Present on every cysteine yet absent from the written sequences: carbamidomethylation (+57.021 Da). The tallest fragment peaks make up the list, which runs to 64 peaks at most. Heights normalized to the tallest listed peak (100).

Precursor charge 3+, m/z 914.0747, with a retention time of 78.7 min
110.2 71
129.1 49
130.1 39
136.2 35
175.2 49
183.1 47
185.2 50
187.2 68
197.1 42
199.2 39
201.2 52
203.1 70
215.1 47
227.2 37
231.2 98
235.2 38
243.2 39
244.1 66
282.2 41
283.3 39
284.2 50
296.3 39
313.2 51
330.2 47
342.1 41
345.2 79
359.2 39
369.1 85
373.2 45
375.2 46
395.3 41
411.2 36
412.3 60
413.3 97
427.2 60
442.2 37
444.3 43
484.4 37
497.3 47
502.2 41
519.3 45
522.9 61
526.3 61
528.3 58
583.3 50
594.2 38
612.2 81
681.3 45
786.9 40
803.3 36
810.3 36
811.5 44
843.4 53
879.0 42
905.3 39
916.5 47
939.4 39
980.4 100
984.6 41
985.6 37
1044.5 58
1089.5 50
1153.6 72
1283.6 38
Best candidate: (pyro)-QAADQDCVLALEDVANPHNLGGM(ox)M(ox)R, probability 0.99
Molecular formula: C111H178N34O41S3
Bonds covered: 12 of 24
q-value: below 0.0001
Measured neutral mass: 2739.202 Da
What each peak is: b4 (369.1), b6 (612.2), imm H (110.2), y4 (526.3), y9 (1044.5), y15(2+) (843.4), y5 (583.3), y1 (175.2), b5 (497.3), b2 (183.1), y16(2+) (879.0), y14(2+) (786.9), b24(2+) (1283.6), y7 (810.3)

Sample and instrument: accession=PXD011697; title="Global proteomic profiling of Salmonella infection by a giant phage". Sample details: organism: Salmonella enterica serovar Typhimurium; material: cells; medium: M9CA medium with glucose. The peptides come from proteins digested with trypsin. Spectrometer: Orbitrap Fusion Lumos. Fragments were measured at unit resolution, so match them within 0.5 m/z.